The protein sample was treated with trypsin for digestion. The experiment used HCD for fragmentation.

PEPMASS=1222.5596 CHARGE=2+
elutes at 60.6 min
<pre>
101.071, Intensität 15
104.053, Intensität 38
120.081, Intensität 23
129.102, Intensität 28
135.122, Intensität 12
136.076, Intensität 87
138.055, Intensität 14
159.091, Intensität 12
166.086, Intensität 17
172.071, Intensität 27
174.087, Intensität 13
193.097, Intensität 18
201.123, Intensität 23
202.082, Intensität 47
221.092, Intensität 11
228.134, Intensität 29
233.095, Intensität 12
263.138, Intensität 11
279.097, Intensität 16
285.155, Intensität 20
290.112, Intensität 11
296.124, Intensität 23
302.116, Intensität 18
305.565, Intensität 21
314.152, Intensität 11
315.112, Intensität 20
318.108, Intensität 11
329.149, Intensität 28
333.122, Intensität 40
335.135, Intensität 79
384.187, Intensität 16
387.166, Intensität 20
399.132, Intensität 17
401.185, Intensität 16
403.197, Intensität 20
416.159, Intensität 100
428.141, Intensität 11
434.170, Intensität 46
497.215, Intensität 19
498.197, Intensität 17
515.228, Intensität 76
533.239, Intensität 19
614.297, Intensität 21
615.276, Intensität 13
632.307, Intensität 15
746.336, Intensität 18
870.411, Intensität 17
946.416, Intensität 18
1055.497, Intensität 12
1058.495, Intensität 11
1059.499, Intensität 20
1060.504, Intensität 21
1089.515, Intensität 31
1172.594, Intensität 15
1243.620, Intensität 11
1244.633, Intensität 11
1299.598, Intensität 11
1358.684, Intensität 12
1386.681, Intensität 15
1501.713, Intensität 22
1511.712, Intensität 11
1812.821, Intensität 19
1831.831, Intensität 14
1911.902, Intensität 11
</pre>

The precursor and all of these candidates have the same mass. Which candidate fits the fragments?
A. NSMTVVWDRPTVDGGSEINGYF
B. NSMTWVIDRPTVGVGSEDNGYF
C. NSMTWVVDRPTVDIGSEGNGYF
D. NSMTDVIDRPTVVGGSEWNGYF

The answer is A. Matched b and y ions by option: 15 for A, 6 for B, 10 for C and 6 for D.

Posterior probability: 99%
Peaks accounted for: y1 at 166.086, y2 at 329.149, y14 at 1511.712, y16 at 1812.821, y17 at 1911.902, b2 at 202.082, b3 at 333.122, b4 at 434.170, b5 at 533.239, b6 at 632.307, b9 at 1089.515, b12 at 1386.681, b13 at 1501.713, b17 at 1831.831, b20 2+ at 1058.495, b3-H2O at 315.112, b4-H2O at 416.159, b5-H2O at 515.228, b6-H2O at 614.297, b6-NH3 at 615.276, a2 at 174.087, a12 at 1358.684, internal NG at 172.071, internal GY-CO at 193.097, internal TV at 201.123, internal GY at 221.092, internal IN at 228.134, internal MT at 233.095, internal ING at 285.155, internal WD at 302.116, internal NGY at 335.135, internal VWD at 401.185, immonium M at 104.053, immonium F at 120.081, immonium Y at 136.076, immonium W at 159.091